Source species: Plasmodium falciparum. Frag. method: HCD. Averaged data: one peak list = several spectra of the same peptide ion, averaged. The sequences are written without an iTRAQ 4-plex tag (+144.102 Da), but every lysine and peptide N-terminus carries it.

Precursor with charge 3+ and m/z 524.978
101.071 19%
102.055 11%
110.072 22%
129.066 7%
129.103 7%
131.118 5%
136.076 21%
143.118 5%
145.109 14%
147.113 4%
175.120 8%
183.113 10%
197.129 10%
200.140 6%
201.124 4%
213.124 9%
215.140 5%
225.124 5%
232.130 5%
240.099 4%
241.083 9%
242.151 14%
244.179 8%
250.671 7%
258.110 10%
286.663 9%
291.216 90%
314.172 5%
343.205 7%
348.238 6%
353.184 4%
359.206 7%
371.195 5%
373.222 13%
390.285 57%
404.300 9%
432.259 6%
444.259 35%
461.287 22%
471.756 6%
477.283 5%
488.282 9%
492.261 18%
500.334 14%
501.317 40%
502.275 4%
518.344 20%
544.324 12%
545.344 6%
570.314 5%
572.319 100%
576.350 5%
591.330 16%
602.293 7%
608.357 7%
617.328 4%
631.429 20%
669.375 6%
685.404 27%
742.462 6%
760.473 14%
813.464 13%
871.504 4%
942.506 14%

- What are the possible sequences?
  VEAQLQELQVK (confidence 99%)

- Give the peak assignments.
  b4 572.319; y1 291.216; y2 390.285; b3 444.259; b5 685.404; y3 518.344; y4 631.429; imm(Q) 101.071; y3-H2O 500.334; internal QL 242.151; cleaved tag 145.109; y5 760.473; b7 942.506; b6 813.464; b2 373.222; a4 544.324; imm(E) 102.055; internal QE 258.110; b1 244.179; y5-H2O 742.462; internal LQE 371.195; internal QE-H2O 240.099; internal LQE-H2O 353.184; y6-NH3 871.504

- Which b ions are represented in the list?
  b1, b2, b3, b4, b5, b6 and b7.

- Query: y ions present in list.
  y1, y2, y3, y4 and y5.

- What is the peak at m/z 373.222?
  m/z 373.222 is due to b2, that is, the first 2 residues (VE), charge 1+.